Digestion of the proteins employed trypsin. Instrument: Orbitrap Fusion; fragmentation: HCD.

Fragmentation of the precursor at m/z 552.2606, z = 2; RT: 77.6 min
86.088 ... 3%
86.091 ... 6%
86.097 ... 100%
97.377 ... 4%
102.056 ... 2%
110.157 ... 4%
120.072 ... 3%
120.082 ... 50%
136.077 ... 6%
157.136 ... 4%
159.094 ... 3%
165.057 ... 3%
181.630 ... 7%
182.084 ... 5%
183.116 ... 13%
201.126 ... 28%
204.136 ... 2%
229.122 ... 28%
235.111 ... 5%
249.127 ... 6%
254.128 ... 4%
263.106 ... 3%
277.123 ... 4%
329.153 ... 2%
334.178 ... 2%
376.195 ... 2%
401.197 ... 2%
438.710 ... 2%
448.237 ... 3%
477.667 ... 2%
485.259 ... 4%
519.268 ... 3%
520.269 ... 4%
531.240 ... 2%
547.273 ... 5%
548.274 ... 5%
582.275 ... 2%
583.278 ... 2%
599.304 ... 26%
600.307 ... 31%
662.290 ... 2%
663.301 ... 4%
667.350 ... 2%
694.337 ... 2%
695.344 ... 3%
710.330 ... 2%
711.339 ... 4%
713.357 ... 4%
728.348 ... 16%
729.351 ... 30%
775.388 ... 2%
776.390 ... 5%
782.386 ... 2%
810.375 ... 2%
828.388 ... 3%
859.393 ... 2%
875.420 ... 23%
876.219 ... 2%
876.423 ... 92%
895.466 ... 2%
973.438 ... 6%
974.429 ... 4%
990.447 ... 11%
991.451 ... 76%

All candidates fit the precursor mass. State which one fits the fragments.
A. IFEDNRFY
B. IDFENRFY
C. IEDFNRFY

Pick B, IDFENRFY. Ion types: b and y; matched: 6 for A, 9 for B and 6 for C.

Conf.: secure, 99%
Annotated peaks:
* 182.084 = y1
* 329.153 = y2
* 485.259 = y3
* 599.304 = y4
* 728.348 = y5
* 875.420 = y6
* 990.447 = y7
* 229.122 = b2
* 376.195 = b3
* 775.388 = b6
* 582.275 = y4-NH3
* 710.330 = y5-H2O
* 201.126 = a2
* 235.111 = int(DF-CO)
* 249.127 = int(FE-CO)
* 263.106 = int(DF)
* 277.123 = int(FE)
* 547.273 = int(FENR)
* 86.097 = imm(L/I)
* 102.056 = imm(E)
* 120.082 = imm(F)
* 136.077 = imm(Y)